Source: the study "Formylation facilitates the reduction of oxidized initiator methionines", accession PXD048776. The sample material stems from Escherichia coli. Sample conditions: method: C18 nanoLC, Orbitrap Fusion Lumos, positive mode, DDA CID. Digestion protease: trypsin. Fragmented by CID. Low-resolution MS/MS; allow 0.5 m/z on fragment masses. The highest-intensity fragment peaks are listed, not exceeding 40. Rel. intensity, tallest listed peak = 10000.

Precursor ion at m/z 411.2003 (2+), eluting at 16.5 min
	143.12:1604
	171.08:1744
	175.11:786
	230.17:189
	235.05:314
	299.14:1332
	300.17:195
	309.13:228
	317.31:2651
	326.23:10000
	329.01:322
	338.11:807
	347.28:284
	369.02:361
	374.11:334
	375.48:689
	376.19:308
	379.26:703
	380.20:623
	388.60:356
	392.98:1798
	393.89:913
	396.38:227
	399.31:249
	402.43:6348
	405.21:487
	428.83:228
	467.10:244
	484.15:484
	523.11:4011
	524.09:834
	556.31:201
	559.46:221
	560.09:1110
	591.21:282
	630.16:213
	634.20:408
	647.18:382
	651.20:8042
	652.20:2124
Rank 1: AVQNAM(diox)R (confidence 90%)
PTMs: dioxidation on M6; Formula: C31H56N12O12S; Precursor mass error: -0.1 ppm; Explained intensity: 75%; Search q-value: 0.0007; From protein: Small ribosomal subunit protein uS3 (rpsC, P0A7V5); Precursor neutral mass: 820.386 Da; Stretches of unproven order: A1-V2, N4-A5
Explained peaks:
m/z 175.11: y1
m/z 338.11: y2
m/z 523.11: y4
m/z 651.20: y5
m/z 326.23: y5 2+
m/z 171.08: b2
m/z 299.14: b3
m/z 484.15: b5
m/z 647.18: b6
m/z 634.20: y5-NH3
m/z 467.10: b5-NH3
m/z 630.16: b6-NH3
m/z 143.12: a2
m/z 402.43: precursor-H2O 2+
m/z 524.09: y4 M+1
m/z 652.20: y5 M+1